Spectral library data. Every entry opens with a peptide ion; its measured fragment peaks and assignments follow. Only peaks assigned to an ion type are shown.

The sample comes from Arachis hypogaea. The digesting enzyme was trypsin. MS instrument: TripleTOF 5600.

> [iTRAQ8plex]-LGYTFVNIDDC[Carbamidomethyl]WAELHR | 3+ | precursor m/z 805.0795
418.296 (100) (b1)
475.315 (45) (b2)
175.121 (42) (y1)
136.077 (40) (imm. Y)
721.413 (37) (b4-H2O)
811.424 (35) (y6)
305.213 (33) (intact tag)
625.334 (30) (y5)
110.071 (30) (imm. H)
1201.502 (26) (y9)
886.506 (25) (b5)
159.092 (24) (imm. W)
1428.625 (22) (y11)
312.181 (22) (y2)
739.419 (20) (b4)
Estimated confidence: confident

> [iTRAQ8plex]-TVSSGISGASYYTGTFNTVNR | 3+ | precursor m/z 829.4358
736.407 (100) (b5)
136.078 (86) (imm. Y)
908.455 (56) (y8)
849.500 (48) (b6)
1172.576 (38) (y10)
406.256 (38) (b1)
851.428 (33) (y7)
1151.636 (31) (b10)
1154.562 (31) (y10-H2O)
993.532 (31) (b8)
603.315 (29) (y5)
175.121 (27) (y1)
1133.599 (27) (b10-H2O)
505.337 (26) (b2)
1009.493 (23) (y9)
750.375 (23) (y6)
679.380 (23) (b4)
936.529 (19) (b7)
592.354 (19) (b3)
1064.592 (17) (b9)
Estimated confidence: confident

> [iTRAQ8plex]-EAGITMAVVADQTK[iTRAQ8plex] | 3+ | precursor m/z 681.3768
776.439 (100) (b5)
758.428 (98) (b5-H2O)
907.492 (79) (b6)
552.375 (66) (y2)
562.324 (51) (b3)
434.263 (48) (b1)
675.390 (47) (b4)
978.521 (47) (b7)
795.452 (46) (y4)
866.499 (42) (y5)
505.291 (41) (b2)
663.400 (36) (y3-NH3)
848.466 (28) (y5-H2O)
1077.608 (24) (b8)
732.417 (22) (y11-NH3^2)
965.548 (21) (y6)
889.463 (21) (b6-H2O)
Estimated confidence: confident

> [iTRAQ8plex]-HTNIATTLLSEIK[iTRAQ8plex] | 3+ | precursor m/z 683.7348
451.315 (100) (y1)
329.183 (49) (b3^2)
841.479 (42) (b5)
1025.575 (38) (b7-H2O)
770.434 (31) (b4)
924.536 (27) (b6-H2O)
639.350 (26) (b3-H2O)
564.391 (23) (y2)
657.346 (19) (b3)
780.461 (18) (y4)
414.271 (18) (a1)
893.567 (16) (y5)
442.274 (14) (b1)
522.288 (13) (b7^2)
1138.662 (13) (b8-H2O)
305.209 (13) (intact tag)
462.754 (13) (b6-H2O^2)
Estimated confidence: confident